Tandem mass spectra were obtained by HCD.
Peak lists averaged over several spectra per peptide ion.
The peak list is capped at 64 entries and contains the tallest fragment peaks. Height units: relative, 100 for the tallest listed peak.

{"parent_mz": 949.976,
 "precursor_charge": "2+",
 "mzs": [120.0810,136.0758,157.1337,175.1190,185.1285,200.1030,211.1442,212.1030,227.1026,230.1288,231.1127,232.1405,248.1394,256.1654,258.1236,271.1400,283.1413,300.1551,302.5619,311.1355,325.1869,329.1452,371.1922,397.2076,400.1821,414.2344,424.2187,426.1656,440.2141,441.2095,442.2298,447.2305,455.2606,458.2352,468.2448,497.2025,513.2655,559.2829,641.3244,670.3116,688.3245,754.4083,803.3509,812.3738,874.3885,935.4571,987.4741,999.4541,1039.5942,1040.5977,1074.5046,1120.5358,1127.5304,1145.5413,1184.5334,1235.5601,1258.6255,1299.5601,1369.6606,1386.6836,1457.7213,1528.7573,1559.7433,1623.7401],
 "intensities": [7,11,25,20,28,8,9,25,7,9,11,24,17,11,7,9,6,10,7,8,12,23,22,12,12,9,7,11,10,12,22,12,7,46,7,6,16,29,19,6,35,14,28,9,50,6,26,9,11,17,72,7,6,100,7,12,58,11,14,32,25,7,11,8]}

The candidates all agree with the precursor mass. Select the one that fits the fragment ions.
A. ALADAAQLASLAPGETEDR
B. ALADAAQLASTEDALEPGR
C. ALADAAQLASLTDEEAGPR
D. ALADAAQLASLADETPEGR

D; ALADAAQLASLADETPEGR. The matched b and y ions number 17 for A, 17 for B, 16 for C and 21 for D.

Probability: 99%
Labelled peaks: y11 1145.54, y10 1074.50, y12 1258.63, y8 874.39, y4 458.24, y6 688.32, y13 1386.68, y5 559.28, b2 185.13, y7 803.35, y9 987.47, y14 1457.72, a2 157.13, y2 232.14, int. ADAA 329.15, b5 442.23, b4 371.19, y1 175.12, b7 641.32, b6 513.27, b8 754.41, y13-NH3 1369.66, y4-NH3 441.21, b3 256.17, int. LAD 300.16, a5 414.23, int. AAQ 271.14, int. AQ 200.10, b5-H2O 424.22, int. PE 227.10, y15 1528.76, y11-H2O 1127.53, y6-H2O 670.31